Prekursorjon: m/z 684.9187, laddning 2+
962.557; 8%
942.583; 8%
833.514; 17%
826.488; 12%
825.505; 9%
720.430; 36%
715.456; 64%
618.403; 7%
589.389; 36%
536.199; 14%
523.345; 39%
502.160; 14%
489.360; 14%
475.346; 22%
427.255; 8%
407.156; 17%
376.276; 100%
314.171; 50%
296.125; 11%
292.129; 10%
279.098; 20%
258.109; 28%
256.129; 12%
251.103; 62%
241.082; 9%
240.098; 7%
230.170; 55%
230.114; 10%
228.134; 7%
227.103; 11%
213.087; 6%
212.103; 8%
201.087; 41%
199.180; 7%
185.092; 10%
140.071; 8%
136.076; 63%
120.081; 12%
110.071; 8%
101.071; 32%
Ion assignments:
376.276 → y1
489.360 → y2
618.403 → y3
715.456 → y4
942.583 → y6
201.087 → b2
314.171 → b3
427.255 → b4
825.505 → y5-H2O
826.488 → y5-NH3
101.071 → immonium Q
230.170 → cleaved tag
First choice: AELIVQPELK(tmt)
Match probability: 0.99
Mods: a TMT 6/10/11-plex tag on K10 | Formula: C60[13C]4H110N13[15N]O18 | Precursor mass error: +0.1 ppm | Cleavages seen: 7 of 9 | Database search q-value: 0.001 | Residues the ladder does not order: A1-E2, V5-Q6

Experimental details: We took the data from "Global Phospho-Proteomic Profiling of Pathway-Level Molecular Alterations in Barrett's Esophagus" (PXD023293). Organism of origin: Homo sapiens. Recorded for this sample: material: esophageal biopsy; multiplexed: Barrett's esophagus, paired adjacent normal and non-Barrett's control biopsies. Proteolysis: trypsin. Instrument | Q Exactive HF-X. These are deconvoluted peaks, so an ion of higher charge, the precursor included, can appear at its 1+ m/z.